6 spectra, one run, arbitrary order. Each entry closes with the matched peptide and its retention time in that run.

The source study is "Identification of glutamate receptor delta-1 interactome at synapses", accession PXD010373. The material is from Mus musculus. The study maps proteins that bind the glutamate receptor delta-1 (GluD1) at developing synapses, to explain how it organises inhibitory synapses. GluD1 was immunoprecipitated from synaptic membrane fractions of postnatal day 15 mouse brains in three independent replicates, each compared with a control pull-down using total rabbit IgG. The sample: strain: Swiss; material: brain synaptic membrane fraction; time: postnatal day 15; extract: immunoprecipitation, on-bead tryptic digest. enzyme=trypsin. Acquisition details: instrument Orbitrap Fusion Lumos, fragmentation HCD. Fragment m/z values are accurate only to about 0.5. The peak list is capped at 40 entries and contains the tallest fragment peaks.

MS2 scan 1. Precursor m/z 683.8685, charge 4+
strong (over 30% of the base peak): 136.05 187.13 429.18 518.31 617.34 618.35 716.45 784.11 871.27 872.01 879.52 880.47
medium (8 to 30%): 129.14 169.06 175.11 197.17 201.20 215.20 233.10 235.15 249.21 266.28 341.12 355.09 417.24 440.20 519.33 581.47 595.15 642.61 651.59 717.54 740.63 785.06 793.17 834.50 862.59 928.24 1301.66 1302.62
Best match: VPPYHDQHITLPVSVGIYVVTNAGR
Assignment confidence: 99%
Fragment ions: immonium Y = 136.05 | y1 = 175.11 | b2 = 197.17 | y2-NH3 = 215.20 | a3 = 266.28 | b6++ = 355.09 | y4 = 417.24 | y5 = 518.31 | b10++ = 595.15 | y6 = 617.34 | b11++ = 651.59 | y7 = 716.45 | y7 iso1 = 717.54 | b13-H2O++ = 740.63 | b14-H2O++ = 784.11 | b14++ = 793.17 | b16++ = 871.27 | y8 = 879.52 | y8 iso1 = 880.47 | b11 = 1301.66
Eluted at 71.8 min

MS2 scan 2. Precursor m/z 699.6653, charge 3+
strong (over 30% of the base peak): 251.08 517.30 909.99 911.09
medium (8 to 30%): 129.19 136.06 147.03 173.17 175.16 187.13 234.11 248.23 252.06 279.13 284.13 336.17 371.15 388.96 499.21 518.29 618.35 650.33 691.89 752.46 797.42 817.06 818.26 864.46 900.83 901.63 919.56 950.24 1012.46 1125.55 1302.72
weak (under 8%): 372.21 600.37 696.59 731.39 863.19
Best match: DYGEELRSPMTSLTPGESK
Assignment confidence: 99%
Fragment ions: y1-H2O = 129.19 | immonium Y = 136.06 | y1 = 147.03 | y2 = 234.11 | a2 = 251.08 | b2 = 279.13 | b3 = 336.17 | y5-H2O = 499.21 | y5 = 517.30 | y5 iso1 = 518.29 | y6-H2O = 600.37 | y6 = 618.35 | y7 = 731.39 | y14++ = 752.46 | y15++ = 817.06 | y8 = 818.26 | b7 = 863.19 | y17++ = 909.99 | y9 = 919.56 | b8 = 950.24
Eluted at 49.3 min

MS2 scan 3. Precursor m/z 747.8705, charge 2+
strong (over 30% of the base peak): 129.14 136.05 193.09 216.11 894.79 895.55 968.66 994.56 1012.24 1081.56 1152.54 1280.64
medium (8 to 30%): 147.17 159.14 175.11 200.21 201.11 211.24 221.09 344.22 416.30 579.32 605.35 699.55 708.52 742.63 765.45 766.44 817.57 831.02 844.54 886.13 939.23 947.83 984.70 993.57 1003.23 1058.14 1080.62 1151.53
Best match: SQQASVEWYIQR
Assignment confidence: 99%
Fragment ions: immonium Y = 136.05 | immonium W = 159.14 | y1 = 175.11 | b2 = 216.11 | b3 = 344.22 | y3 = 416.30 | y4 = 579.32 | y5 = 765.45 | y7 = 993.57 | y8 = 1080.62 | y9 = 1151.53
Eluted at 41.9 min

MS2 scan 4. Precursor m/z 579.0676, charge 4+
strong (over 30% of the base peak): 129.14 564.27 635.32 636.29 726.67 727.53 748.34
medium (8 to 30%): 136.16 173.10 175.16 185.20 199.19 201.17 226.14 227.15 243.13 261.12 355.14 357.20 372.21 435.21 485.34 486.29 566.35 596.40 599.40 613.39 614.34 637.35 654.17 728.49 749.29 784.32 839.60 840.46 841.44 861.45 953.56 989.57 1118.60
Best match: KLQDELLLNKEQLLAEMER
Assignment confidence: 99%
Fragment ions: y1 = 175.16 | b4++ = 243.13 | y3 = 435.21 | b4 = 485.34 | y4 = 564.27 | b5-H2O = 596.40 | b5 = 614.34 | y5 = 635.32 | y5 iso1 = 636.29 | b12++ = 726.67 | y6 = 748.34 | y6 iso1 = 749.29 | b7 = 840.46 | b7 iso1 = 841.44 | y7 = 861.45 | b8 = 953.56 | y8 = 989.57 | y9 = 1118.60
Eluted at 63.1 min

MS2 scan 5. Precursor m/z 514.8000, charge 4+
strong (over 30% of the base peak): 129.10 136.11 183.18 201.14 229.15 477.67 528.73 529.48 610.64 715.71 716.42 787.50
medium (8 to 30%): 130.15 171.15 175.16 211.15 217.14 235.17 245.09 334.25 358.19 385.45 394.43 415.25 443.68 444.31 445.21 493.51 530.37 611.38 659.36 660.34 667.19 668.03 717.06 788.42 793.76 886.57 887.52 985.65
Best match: LDELGVPLYAVVKEQVKR
Assignment confidence: 99%
Fragment ions: immonium Y = 136.11 | y1 = 175.16 | a2 = 201.14 | b2-H2O = 211.15 | b2 = 229.15 | b3 = 358.19 | y6++ = 394.43 | y12+++ = 477.67 | y8++ = 493.51 | y9++ = 528.73 | y4 = 530.37 | y10++ = 610.64 | y5 = 659.36 | y11++ = 667.19 | y12++ = 715.71 | y6 = 787.50 | y14++ = 793.76 | y7 = 886.57 | y8 = 985.65
Eluted at 58.2 min

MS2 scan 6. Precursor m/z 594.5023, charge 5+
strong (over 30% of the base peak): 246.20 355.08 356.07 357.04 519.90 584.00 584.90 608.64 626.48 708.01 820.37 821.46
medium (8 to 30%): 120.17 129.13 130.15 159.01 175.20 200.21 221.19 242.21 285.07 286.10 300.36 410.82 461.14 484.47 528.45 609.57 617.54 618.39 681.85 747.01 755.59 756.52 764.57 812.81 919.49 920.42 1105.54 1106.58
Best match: KESVAHWEAQITEIIQWVSDEKDAR
Assignment confidence: 99%
Fragment ions: immonium W = 159.01 | y1 = 175.20 | y2 = 246.20 | y7++ or b7-H2O++ = 410.82 | b12+++ = 461.14 | b8++ = 484.47 | b9++ = 519.90 | b10++ = 584.00 | y10++ = 617.54 | y5 = 618.39 | b12-H2O++ = 681.85 | b13++ = 755.59 | y7 = 820.37 | y8 = 919.49 | y8 iso1 = 920.42 | y9 = 1105.54 | y9 iso1 = 1106.58
Eluted at 92.0 min